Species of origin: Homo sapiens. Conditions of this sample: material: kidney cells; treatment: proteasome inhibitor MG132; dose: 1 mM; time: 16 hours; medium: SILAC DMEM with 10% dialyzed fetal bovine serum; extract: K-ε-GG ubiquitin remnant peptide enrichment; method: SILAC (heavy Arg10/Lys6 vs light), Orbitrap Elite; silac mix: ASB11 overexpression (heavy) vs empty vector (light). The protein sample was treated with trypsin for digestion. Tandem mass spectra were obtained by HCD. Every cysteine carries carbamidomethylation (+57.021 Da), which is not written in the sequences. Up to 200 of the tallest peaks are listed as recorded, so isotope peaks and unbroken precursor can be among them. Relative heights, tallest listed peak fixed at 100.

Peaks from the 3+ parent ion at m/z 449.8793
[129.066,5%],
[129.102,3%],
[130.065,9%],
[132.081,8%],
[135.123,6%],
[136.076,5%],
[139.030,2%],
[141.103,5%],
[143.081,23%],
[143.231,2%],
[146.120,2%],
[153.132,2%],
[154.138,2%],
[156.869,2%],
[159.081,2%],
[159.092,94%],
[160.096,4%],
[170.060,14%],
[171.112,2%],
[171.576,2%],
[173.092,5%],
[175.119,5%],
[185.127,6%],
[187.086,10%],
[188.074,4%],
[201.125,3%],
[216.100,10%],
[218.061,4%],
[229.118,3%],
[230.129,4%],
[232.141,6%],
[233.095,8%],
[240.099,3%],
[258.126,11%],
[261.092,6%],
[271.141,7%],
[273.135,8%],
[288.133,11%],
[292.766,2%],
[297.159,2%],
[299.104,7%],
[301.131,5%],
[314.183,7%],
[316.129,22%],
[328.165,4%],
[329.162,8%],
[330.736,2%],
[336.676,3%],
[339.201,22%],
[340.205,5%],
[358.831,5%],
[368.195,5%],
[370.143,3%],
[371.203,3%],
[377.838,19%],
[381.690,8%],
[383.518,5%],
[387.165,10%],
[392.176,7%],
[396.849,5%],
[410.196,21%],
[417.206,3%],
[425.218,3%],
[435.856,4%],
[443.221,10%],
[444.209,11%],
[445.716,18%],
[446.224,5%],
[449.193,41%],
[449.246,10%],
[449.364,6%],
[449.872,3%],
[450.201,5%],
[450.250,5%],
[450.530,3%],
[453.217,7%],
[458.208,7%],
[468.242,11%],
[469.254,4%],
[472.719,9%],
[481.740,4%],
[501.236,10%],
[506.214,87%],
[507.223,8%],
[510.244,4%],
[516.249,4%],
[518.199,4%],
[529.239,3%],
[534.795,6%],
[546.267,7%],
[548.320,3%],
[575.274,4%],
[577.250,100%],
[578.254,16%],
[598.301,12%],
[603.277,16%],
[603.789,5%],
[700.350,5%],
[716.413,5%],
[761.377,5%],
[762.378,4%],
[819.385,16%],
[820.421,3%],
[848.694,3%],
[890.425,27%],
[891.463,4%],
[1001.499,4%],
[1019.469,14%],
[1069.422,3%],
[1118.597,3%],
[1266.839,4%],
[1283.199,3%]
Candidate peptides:
#1 AAWEAK(+114.04)AGGCGR: almost certain
Calculated mass: 1346.6150 Da
Mass error: +0.8 ppm
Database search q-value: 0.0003
Source protein: Tubulin epsilon and delta complex protein 1 (TEDC1, Q86SX3)
Observed mass: 1346.616 Da
Assigned peaks: y1+ at 175.119, y2+ at 232.141, y5+ at 506.214, y6+ at 577.250, y7+ at 819.385, y7++ at 410.196, y8+ at 890.425, y8++ at 445.716, y9+ at 1019.469, y10++ at 603.277, b2+ at 143.081, b3+ at 329.162, b5+ at 529.239, y3-NH3++ at 188.074, y9-H2O++ at 501.236, p+++ at 449.872, internal AG at 129.066, internal GC at 218.061, internal AW-CO at 230.129, internal AW at 258.126, internal WE-CO at 288.133, internal AK(+114.04) at 314.183, internal WE at 316.129, internal K(+114.04)AG at 371.203, internal AWE at 387.165, internal EAK(+114.04)-H2O at 425.218, internal EAK(+114.04) at 443.221, internal AWEA at 458.208, Imm-W at 159.092, Imm-W M+1 at 160.096, y8++ M+1 at 446.224, y5+ M+1 at 507.223, y6+ M+1 at 578.254, y10++ M+1 at 603.789